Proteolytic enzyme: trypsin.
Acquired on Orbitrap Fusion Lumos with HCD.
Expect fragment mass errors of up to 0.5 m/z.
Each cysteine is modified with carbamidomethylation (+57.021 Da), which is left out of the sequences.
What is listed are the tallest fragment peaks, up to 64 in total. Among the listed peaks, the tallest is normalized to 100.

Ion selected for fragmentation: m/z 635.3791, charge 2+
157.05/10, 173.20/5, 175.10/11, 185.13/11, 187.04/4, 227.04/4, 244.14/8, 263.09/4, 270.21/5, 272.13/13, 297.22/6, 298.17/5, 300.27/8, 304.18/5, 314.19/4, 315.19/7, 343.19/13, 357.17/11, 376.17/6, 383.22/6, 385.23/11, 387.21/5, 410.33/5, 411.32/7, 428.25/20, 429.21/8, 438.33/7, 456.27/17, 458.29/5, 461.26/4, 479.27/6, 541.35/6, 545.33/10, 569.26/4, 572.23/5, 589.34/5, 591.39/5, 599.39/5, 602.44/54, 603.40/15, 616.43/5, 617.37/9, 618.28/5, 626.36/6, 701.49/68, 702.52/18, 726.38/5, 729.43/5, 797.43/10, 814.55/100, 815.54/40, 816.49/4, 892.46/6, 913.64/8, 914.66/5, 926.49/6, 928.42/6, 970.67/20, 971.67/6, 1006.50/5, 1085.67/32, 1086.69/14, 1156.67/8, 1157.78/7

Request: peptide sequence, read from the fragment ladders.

Converting the precursor at m/z 635.3791 (2+) to neutral mass gives 1268.744 Da.

The y ions, taken from the C-terminus, build up from water plus a proton (19.018):
y1 175.10: +156.08 = R
y3 387.21: +212.11 = a mass that would fit D + P, or L/I + V
y4 458.29: +71.08 = A
y5 545.33: +87.04 = S
y6 602.44: +57.11 = G
y7 701.49: +99.05 = V
y8 814.55: +113.06 = L/I
y9 913.64: +99.09 = V
y10 970.67: +57.03 = G
y11 1085.67: +115.00 = D
y12 1156.67: +71.00 = A
Last y -> MH+ (whole peptide): 113.08 = L/I

b series, read from the N-terminus, starting from a proton (1.007):
b2 185.13: +184.12 = a mass that would fit A + L/I, or P + S
b3 300.27: +115.14 = D
b4 357.17: +56.90 = G
b5 456.27: +99.10 = V
b6 569.26: +112.99 = L/I

So far the sequence reads LADGVLVGSA[212.11 Da]R, with masses in place of the unread parts. Any L could be I.

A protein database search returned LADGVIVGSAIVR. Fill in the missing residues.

- IV: calculated 212.152, observed 212.11
Peptide mass: 1268.745 Da (calculated).

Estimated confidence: firm, 99%
Assignments: y1 +R at 175.10; y3 +IV at 387.21; y4 +A at 458.29; y5 +S at 545.33; y6 +G at 602.44; y7 +V at 701.49; y8 +I at 814.55; y9 +V at 913.64; y10 +G at 970.67; y11 +D at 1085.67; y12 +A at 1156.67; b2 +LA at 185.13; b3 +D at 300.27; b4 +G at 357.17; b5 +V at 456.27; b6 +I at 569.26; y8-17 at 797.43; b5-18 at 438.33; a3 at 272.13; a5 at 428.25; a6 at 541.35; y1-18 or a2 at 157.05; y6 isotope at 603.40; y7 isotope at 702.52; y8 isotope at 815.54; y9 isotope at 914.66; y10 isotope at 971.67; y11 isotope at 1086.69; y12 isotope at 1157.78